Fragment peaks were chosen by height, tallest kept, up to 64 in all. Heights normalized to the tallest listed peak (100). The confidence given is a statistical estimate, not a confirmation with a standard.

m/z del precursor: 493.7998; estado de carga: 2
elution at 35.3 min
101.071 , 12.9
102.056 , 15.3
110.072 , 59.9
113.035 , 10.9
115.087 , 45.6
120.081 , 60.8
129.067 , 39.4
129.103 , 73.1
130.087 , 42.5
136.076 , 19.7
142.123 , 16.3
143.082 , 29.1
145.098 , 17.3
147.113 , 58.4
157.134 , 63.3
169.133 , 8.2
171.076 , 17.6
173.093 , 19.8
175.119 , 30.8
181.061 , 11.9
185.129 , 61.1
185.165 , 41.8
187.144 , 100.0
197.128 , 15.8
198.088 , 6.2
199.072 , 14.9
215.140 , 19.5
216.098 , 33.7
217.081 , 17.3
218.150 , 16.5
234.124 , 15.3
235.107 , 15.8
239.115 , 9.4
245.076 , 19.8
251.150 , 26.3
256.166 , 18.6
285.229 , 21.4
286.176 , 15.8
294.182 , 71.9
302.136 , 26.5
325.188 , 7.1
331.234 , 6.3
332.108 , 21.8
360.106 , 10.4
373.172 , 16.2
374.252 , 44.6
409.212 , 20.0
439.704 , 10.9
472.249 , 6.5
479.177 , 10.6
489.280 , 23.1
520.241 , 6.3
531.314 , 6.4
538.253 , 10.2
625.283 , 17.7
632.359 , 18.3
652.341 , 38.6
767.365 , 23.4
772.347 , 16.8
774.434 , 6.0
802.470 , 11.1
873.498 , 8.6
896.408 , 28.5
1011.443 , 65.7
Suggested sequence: IAAVTAELAK
Match confidence: confident
Mods: none
Chemical formula: C44H79N11O14
Theoretical neutral mass: 985.5808 Da
Error: +4.3 ppm
Intensity explained: 24%
Backbone bonds with an ion: 8 of 9
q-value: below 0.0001
From protein: Chaperone protein ClpB (clpB, A0AA87TF51)
Precursor neutral mass: 985.585 Da
Annotation:
101.071 , 12.9 [?]
102.056 , 15.3 [imm. E]
110.072 , 59.9 [?]
113.035 , 10.9 [?]
115.087 , 45.6 [?]
120.081 , 60.8 [?]
129.067 , 39.4 [?]
129.103 , 73.1 [y1-H2O]
130.087 , 42.5 [y1-NH3]
136.076 , 19.7 [?]
142.123 , 16.3 [?]
143.082 , 29.1 [?]
145.098 , 17.3 [?]
147.113 , 58.4 [y1]
157.134 , 63.3 [a2]
169.133 , 8.2 [?]
171.076 , 17.6 [?]
173.093 , 19.8 [?]
175.119 , 30.8 [?]
181.061 , 11.9 [?]
185.129 , 61.1 [b2]
185.165 , 41.8 [?]
187.144 , 100.0 [?]
197.128 , 15.8 [?]
198.088 , 6.2 [?]
199.072 , 14.9 [?]
215.140 , 19.5 [?]
216.098 , 33.7 [?]
217.081 , 17.3 [?]
218.150 , 16.5 [y2]
234.124 , 15.3 [?]
235.107 , 15.8 [?]
239.115 , 9.4 [?]
245.076 , 19.8 [?]
251.150 , 26.3 [?]
256.166 , 18.6 [b3]
285.229 , 21.4 [?]
286.176 , 15.8 [?]
294.182 , 71.9 [?]
302.136 , 26.5 [?]
325.188 , 7.1 [?]
331.234 , 6.3 [y3]
332.108 , 21.8 [?]
360.106 , 10.4 [?]
373.172 , 16.2 [?]
374.252 , 44.6 [?]
409.212 , 20.0 [?]
439.704 , 10.9 [?]
472.249 , 6.5 [?]
479.177 , 10.6 [?]
489.280 , 23.1 [?]
520.241 , 6.3 [?]
531.314 , 6.4 [y5]
538.253 , 10.2 [?]
625.283 , 17.7 [?]
632.359 , 18.3 [y6]
652.341 , 38.6 [?]
767.365 , 23.4 [?]
772.347 , 16.8 [?]
774.434 , 6.0 [?]
802.470 , 11.1 [y8]
873.498 , 8.6 [y9]
896.408 , 28.5 [?]
1011.443 , 65.7 [?]
Probable co-eluting peptide: AALTIDEDYDKAR, 3+, precursor 494.25. Ions: b2 143.082, y1 175.119, y3 374.252, y4 489.280, y5 652.341, y6 767.365, y7 896.408, y8 1011.443

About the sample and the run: Sample conditions: material: cell pellet. The sample was digested using trypsin. Spectra from Q Exactive.